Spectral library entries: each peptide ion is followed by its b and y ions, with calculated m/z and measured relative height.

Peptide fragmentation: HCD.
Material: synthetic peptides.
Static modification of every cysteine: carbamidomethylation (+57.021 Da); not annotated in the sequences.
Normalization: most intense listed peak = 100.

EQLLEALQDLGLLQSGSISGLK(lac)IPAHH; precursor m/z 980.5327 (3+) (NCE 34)
258.1085 72 b2+
371.1925 37 b3+
461.2256 100 y4+
574.3096 25 y5+
1031.5632 43 y9+
1288.7008 19 y12+
1288.7128 19 b24++

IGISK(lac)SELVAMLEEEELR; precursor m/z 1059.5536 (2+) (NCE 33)
171.1128 12 b2+
175.1190 25 y1+
284.1969 7 b3+
288.2030 15 y2+
417.2456 10 y3+
546.2882 8 y4+
675.3308 12 y5+
787.4196 11 b7+
804.3734 18 y6+
917.4575 22 y7+
999.5721 6 b9+
1048.4979 45 y8+
1119.5350 100 y9+
1218.6035 61 y10+
1331.6875 31 y11+
1460.7301 38 y12+
1547.7622 74 y13+
1747.8783 16 y14+
1834.9103 12 y15+

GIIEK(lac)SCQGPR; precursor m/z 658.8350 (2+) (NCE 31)
171.1128 100 b2+
175.1190 39 y1+
272.1717 41 y2+
329.1932 77 y3+
413.2395 15 b4+
430.7128 1 b7++
457.2518 28 y4+
613.3555 13 b5+
617.2824 2 y5+
700.3876 1 b6+
988.4768 1 b8+

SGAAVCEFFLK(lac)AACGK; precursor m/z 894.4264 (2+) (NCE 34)
145.0608 16 b2+
147.1128 34 y1+
204.1343 21 y2+
216.0979 100 b3+
287.1350 96 b4+
386.2034 39 b5+

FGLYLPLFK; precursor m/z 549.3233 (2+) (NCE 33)
147.1128 9 y1+
205.0972 32 b2+
294.1812 37 y2+
318.1812 15 b3+
407.2653 6 y3+
504.3181 100 y4+
617.4021 27 y5+
691.3813 2 b6+
780.4655 39 y6+
804.4655 2 b7+
893.5495 10 y7+
950.5710 26 y8+

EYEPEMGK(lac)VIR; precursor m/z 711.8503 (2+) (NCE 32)
175.1190 23 y1+
288.2030 13 y2+
293.1132 25 b2+
322.7081 1 y5++
387.2714 11 y3+
388.2284 1 y6++
422.1558 4 b3+
452.7497 1 y7++
501.2761 52 y8++
565.7974 1 y9++
587.3875 6 y4+
624.7945 1 b10++
644.4090 36 y5+
647.3290 2 y10++
648.2512 1 b5+
775.4495 40 y6+
779.2916 1 b6+
904.4921 16 y7+
1001.5448 100 y8+
1036.4292 1 b8+
1130.5874 12 y9+
1293.6508 1 y10+

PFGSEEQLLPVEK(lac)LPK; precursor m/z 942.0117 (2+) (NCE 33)
147.1128 15 y1+
244.1656 75 y2+
245.1284 21 b2+
302.1499 20 b3+
357.2496 13 y3+
389.1819 14 b4+
518.2245 17 b5+
557.3657 16 y4+
647.2672 19 b6+
686.4083 11 y5+
775.3257 27 b7+
785.4767 3 y6+
882.5295 100 y7+
888.4098 35 b8+
995.6136 33 y8+
1001.4938 31 b9+
1098.5466 2 b10+
1108.6976 16 y9+
1197.6150 5 b11+
1236.7562 9 y10+
1326.6576 6 b12+
1365.7988 9 y11+
1494.8414 3 y12+
1526.7737 4 b13+
1581.8734 3 y13+
1638.8949 9 y14+
1639.8578 10 b14+

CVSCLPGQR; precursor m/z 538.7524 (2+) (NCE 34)
175.1190 6 y1+
229.1295 1 y4++
260.1064 15 b2+
285.6715 1 y5++
303.1775 1 y2+
347.1384 7 b3+
360.1990 3 y3+
457.2518 48 y4+
507.1690 1 b4+
570.3358 11 y5+
620.2531 1 b5+
730.3665 16 y6+
817.3985 100 y7+
916.4669 5 y8+

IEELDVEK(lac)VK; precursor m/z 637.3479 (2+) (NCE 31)
147.1128 70 y1+
243.1339 100 b2+
246.1812 5 y2+
372.1765 23 b3+
446.2973 13 y3+
451.7633 5 y7++
485.2606 2 b4+
674.4083 11 y5+
699.3560 1 b6+
789.4352 50 y6+
902.5193 20 y7+
1031.5619 38 y8+
1160.6045 15 y9+

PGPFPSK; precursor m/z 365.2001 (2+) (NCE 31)
147.1128 100 y1+
155.0815 24 b2+
234.1448 6 y2+
252.1343 3 b3+
316.6738 1 y6++
331.1976 30 y3+
399.2027 8 b4+
478.2660 2 y4+
496.2554 1 b5+
575.3188 11 y5+
583.2875 1 b6+
632.3402 45 y6+